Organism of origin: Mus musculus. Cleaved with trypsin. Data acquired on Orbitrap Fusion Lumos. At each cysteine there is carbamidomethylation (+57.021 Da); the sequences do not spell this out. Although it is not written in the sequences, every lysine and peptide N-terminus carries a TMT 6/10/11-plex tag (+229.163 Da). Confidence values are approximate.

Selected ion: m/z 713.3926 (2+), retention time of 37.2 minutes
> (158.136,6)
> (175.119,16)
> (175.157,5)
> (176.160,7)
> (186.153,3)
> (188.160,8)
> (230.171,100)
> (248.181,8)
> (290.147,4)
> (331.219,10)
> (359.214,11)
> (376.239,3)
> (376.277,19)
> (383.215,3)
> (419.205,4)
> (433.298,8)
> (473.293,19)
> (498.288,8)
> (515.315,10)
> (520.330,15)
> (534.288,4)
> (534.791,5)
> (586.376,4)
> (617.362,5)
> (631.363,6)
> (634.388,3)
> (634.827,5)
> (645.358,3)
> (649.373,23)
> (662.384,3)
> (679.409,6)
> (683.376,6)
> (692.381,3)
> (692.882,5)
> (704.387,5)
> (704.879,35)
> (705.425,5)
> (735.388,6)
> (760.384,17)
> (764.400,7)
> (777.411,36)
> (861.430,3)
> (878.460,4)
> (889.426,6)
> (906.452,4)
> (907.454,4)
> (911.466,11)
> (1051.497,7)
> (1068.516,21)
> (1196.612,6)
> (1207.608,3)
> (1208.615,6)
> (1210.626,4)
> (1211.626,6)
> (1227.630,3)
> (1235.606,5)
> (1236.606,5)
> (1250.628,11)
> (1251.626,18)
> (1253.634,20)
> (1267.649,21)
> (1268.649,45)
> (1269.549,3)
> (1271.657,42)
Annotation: 376.277 is y1; 433.298 is y2; 520.330 is y3; 649.373 is y4; 764.400 is y5; 911.466 is y6; 534.288 is y7++; 359.214 is b1; 515.315 is b2; 662.384 is b3; 777.411 is b4; 906.452 is b5; 631.363 is y4-H2O; 498.288 is b2-NH3; 645.358 is b3-NH3; 760.384 is b4-NH3; 889.426 is b5-NH3; 331.219 is a1; 634.388 is a3; 878.460 is a5; 704.387 is parent-H2O++; 704.879 is parent-NH3++; 419.205 is int RFD; 230.171 is tag ion; 534.791 is y7++ isotope; 907.454 is b5 isotope
Assignment: ERFDESGK, probability 0.99
Mods: only the fixed ones; Formula: C56[13C]8H102N14[15N]2O20; Calculated monoisotopic mass: 1424.7665 Da; Precursor mass error: +2.9 ppm; Observed mass: 1424.771 Da; Residues whose order the peaks leave open: none